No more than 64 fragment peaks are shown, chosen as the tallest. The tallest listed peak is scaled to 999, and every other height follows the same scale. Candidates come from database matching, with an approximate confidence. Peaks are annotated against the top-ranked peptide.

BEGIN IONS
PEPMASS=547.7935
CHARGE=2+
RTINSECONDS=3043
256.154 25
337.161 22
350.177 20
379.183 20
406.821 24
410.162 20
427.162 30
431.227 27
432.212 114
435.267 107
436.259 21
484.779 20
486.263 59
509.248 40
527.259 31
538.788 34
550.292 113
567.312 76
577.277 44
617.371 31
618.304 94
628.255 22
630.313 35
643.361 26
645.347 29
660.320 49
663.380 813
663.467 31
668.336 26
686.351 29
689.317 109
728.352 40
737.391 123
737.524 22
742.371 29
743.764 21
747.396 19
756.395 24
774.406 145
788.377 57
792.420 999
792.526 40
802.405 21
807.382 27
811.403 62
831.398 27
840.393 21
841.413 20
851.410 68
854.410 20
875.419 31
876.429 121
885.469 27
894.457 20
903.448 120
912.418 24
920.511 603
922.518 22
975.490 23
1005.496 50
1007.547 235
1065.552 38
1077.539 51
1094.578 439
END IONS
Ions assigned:
  435.267 y3 +FLR
  550.292 y4 +D
  663.380 y5 +L
  792.420 y6 +E
  920.511 y7 +K
  1007.547 y8 +S
  432.212 b4
  660.320 b6 +LD
  807.382 b7 +F
  774.406 y6-H2O
  903.448 b8-NH3
  538.788 parent-H2O^2+
  1094.578 parent
Assignment: SSKELDFLR, very strong, 99%
Theoretical neutral mass: 1093.5768 Da
Error: -3.9 ppm
Matched intensity: 66%
Backbone bonds with an ion: 7 of 8
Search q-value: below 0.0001
From protein: Periplakin (PPL, O60437)
Observed mass: 1093.572 Da

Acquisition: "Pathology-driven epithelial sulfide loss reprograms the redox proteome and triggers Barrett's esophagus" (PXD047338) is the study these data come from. The origin of the sample is Homo sapiens. Peptides were generated by digestion with trypsin. These spectra were measured on timsTOF Pro 2.